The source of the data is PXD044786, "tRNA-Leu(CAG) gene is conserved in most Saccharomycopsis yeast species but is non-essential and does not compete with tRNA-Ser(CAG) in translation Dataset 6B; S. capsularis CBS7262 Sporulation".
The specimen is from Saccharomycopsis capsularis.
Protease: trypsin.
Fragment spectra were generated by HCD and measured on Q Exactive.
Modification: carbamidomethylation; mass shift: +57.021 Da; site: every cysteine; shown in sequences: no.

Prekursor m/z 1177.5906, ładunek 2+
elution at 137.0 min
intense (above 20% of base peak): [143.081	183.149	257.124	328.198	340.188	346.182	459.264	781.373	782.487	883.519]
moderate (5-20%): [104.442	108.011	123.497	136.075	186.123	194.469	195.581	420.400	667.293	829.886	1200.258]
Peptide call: AANVPIEWESCDVTPLLINGR
Reliability: 90%
Lower-ranked matches: none in contention
Modified residues: only the fixed ones; Molecular formula: C103H164N28O33S; Error: -3.0 ppm; Explained intensity: 52%; Cleavages seen: 5 of 20
Peaks accounted for:
346.182,y3
459.264,y4
782.487,y7
143.081,b2
257.124,b3
340.188,int PIE